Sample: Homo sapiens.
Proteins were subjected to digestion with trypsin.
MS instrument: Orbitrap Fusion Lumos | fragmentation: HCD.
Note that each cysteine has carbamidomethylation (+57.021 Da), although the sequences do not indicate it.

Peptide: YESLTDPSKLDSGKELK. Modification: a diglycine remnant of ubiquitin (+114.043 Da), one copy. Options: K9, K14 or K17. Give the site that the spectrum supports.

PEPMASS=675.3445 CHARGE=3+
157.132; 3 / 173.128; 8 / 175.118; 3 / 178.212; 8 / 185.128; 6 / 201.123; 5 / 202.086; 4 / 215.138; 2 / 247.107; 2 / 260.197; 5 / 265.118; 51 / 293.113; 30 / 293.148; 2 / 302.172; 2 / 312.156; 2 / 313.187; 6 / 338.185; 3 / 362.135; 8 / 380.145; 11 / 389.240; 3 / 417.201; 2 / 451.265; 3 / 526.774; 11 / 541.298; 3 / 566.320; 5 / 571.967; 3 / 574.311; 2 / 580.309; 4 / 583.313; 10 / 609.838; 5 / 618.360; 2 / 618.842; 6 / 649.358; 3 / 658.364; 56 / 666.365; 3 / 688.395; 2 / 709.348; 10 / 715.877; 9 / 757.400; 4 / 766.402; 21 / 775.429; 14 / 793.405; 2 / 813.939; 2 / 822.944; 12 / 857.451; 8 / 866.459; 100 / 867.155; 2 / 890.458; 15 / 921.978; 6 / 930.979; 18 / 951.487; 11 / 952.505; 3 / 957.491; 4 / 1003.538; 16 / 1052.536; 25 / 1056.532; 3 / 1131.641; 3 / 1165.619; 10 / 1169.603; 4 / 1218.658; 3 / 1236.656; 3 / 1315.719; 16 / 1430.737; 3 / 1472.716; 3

Placement on K14 fits y2 at 260.197 and y3 at 389.240; placement on K17 does not. When tested against y6 at 775.429, y7 at 890.458 and y8 at 1003.538, the placement at K14 holds and the placement at K9 does not. The modified site is K14, giving YESLTDPSKLDSGK[+114.0429]ELK.

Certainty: 99%
Labelled peaks:
260.197,y2
389.240,y3
688.395,y5
775.429,y6
890.458,y7
1003.538,y8
1131.641,y9
566.320,y9^2
1218.658,y10
609.838,y10^2
1315.719,y11
658.364,y11^2
1430.737,y12
715.877,y12^2
766.402,y13^2
822.944,y14^2
866.459,y15^2
930.979,y16^2
293.113,b2
380.145,b3
649.358,y11-H2O^2
757.400,y13-H2O^2
813.939,y14-H2O^2
857.451,y15-H2O^2
921.978,y16-H2O^2
362.135,b3-H2O
265.118,a2
173.128,int. SL-CO
201.123,int. SL
215.138,int. LT
302.172,int. SLT
313.187,int. PSK
417.201,int. SLTD
541.298,int. PSKLD